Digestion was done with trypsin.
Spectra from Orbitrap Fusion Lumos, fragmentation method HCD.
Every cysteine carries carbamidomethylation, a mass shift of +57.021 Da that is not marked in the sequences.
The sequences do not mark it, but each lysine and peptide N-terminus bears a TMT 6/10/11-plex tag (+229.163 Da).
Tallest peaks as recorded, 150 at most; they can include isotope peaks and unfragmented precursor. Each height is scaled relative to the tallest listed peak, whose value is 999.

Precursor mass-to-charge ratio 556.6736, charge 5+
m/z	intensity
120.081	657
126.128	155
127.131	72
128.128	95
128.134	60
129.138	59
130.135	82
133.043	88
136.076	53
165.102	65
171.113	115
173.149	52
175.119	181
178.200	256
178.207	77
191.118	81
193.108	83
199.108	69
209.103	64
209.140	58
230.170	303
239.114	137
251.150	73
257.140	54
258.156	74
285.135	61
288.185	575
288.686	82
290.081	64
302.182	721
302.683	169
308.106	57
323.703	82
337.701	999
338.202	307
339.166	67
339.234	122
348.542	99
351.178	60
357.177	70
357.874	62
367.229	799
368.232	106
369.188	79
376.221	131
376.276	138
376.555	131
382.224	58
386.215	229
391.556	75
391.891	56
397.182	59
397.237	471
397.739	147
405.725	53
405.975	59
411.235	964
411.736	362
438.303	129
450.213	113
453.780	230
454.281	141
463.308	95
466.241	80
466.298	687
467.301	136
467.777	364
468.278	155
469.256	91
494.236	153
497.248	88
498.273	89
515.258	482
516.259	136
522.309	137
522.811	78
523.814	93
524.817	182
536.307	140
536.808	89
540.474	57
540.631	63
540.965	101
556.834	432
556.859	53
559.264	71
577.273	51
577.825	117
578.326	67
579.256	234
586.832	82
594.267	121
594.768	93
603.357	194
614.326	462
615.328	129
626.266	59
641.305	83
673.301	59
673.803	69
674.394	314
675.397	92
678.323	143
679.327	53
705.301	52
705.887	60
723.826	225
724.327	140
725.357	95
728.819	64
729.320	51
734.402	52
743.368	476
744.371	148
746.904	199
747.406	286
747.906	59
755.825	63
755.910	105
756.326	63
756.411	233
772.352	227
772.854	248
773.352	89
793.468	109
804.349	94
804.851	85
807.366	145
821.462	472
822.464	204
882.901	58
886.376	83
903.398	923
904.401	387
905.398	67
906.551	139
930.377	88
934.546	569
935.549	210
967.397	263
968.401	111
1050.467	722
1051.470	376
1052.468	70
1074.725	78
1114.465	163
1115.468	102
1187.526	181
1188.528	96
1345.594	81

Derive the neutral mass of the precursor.
2778.332 Da, i.e. (m/z − 1.00728) × 5.

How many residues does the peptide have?
Residues: 21.

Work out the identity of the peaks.
175.119: y1+, 450.213: y3+, 579.256: y4+, 678.323: y5+, 807.366: y6+, 967.397: y7+, 1114.465: y8+, 626.266: y9++, 705.301: y11++, 755.825: y12++, 804.349: y13++, 367.229: b1+, 466.298: b2+, 603.357: b3+, 302.182: b3++, 674.394: b4+, 337.701: b4++, 821.462: b5+, 411.235: b5++, 934.546: b6+, 467.777: b6++, 536.307: b7++, 357.874: b7+++, 586.832: b8++, 391.556: b8+++, 258.156: y2-CH4SO+, 386.215: y3-CH4SO+, 515.258: y4-CH4SO+, 614.326: y5-CH4SO+, 743.368: y6-CH4SO+, 903.398: y7-CH4SO+, 1050.467: y8-CH4SO+, 1187.526: y9-CH4SO+, 594.267: y9-CH4SO++, 1345.594: y11-CH4SO+, 673.301: y11-CH4SO++, 723.826: y12-CH4SO++, 772.352: y13-CH4SO++, 577.825: b8-H2O++, 755.910: b12-H2O++, 339.234: a1+, 438.303: a2+, 793.468: a5+, 906.551: a6+, 171.113: TP-CO internal, 199.108: TP internal, 209.103: HA internal, 239.114: HT internal, 251.150: IH internal, 257.140: HF-CO internal, 285.135: HF internal, 290.081: CE internal, 308.106: FC internal, 339.166: VEQ-H2O internal, 357.177: VEQ internal, 397.182: TGTH internal, 469.256: HAFI internal, 494.236: PTGTH internal, 641.305: PTGTHF internal, 120.081: Imm-F, 133.043: Imm-C(cam), 230.170: tag ion, 126.128: tag reporter, 127.131: tag reporter, 128.128: tag reporter, 128.134: tag reporter, 129.138: tag reporter, 130.135: tag reporter, 302.683: b3++ isotope, 338.202: b4++ isotope, 368.232: b1+ isotope, 391.891: b8+++ isotope, 411.736: b5++ isotope, 467.301: b2+ isotope, 468.278: b6++ isotope, 516.259: y4-CH4SO+ isotope, 536.808: b7++ isotope, 578.326: b8-H2O++ isotope, 594.768: y9-CH4SO++ isotope, 615.328: y5-CH4SO+ isotope, 673.803: y11-CH4SO++ isotope, 675.397: b4+ isotope, 679.327: y5+ isotope, 724.327: y12-CH4SO++ isotope, 744.371: y6-CH4SO+ isotope, 756.326: y12++ isotope, 772.854: y13-CH4SO++ isotope, 773.352: y13-CH4SO++ 2nd isotope, 804.851: y13++ isotope, 822.464: b5+ isotope, 904.401: y7-CH4SO+ isotope, 905.398: y7-CH4SO+ 2nd isotope, 935.549: b6+ isotope, 968.401: y7+ isotope, 1051.470: y8-CH4SO+ isotope, 1052.468: y8-CH4SO+ 2nd isotope, 1115.468: y8+ isotope, 1188.528: y9-CH4SO+ isotope

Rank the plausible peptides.
HVHAFIHTPTGTHFCEVEQM(+15.99)R, 0.99

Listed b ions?
b1, b2, b3, b4, b5, b6, b7 and b8.

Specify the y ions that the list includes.
y1, y3, y4, y5, y6, y7, y8, y9, y11, y12 and y13.

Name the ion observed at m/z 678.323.
At m/z 678.323 the ion is y5+, which denotes the last 5 residues (VEQMR), charge 1+.

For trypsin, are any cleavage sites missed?
Zero.